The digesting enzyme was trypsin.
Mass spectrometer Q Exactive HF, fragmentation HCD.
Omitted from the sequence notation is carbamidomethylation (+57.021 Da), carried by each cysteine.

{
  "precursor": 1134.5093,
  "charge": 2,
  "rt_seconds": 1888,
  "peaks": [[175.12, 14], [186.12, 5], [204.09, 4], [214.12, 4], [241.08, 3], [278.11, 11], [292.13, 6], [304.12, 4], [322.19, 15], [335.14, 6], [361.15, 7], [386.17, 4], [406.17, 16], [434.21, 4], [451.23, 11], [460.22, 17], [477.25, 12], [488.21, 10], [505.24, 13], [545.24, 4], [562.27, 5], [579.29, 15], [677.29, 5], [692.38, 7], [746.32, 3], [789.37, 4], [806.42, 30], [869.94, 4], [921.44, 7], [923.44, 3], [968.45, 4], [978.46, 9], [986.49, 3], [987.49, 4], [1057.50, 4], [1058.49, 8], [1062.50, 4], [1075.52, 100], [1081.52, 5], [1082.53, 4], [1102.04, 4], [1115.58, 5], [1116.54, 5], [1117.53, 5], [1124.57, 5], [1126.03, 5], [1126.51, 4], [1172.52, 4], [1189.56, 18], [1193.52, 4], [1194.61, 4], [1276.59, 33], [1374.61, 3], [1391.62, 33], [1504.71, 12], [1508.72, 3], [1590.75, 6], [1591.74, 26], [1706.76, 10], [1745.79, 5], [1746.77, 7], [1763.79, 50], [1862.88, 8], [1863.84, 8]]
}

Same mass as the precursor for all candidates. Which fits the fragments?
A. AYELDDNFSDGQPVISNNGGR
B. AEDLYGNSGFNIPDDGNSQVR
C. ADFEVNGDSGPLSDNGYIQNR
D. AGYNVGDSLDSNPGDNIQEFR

The answer is D. Looking at matched b and y ions, we get 1 for A, 1 for B, 2 for C and 22 for D.

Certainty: 99%
Peaks accounted for:
* 175.12 = y_1
* 186.12 = NV-CO internal
* 214.12 = NV internal
* 278.11 = YN internal
* 292.13 = b_3
* 322.19 = y_2
* 335.14 = GYN internal
* 386.17 = NVGD internal
* 406.17 = b_4
* 434.21 = y_3-NH3
* 451.23 = y_3
* 477.25 = a_5
* 488.21 = b_5-NH3
* 505.24 = b_5
* 545.24 = b_6-NH3
* 562.27 = b_6
* 579.29 = y_4
* 677.29 = b_7
* 692.38 = y_5
* 806.42 = y_6
* 921.44 = y_7
* 978.46 = y_8
* 1057.50 = y_9-H2O
* 1058.49 = y_9-NH3
* 1075.52 = y_9
* 1172.52 = y_10-NH3
* 1189.56 = y_10
* 1193.52 = b_12
* 1276.59 = y_11
* 1374.61 = y_12-NH3
* 1391.62 = y_12
* 1504.71 = y_13
* 1591.74 = y_14
* 1706.76 = y_15
* 1745.79 = y_16-H2O
* 1746.77 = y_16-NH3
* 1763.79 = y_16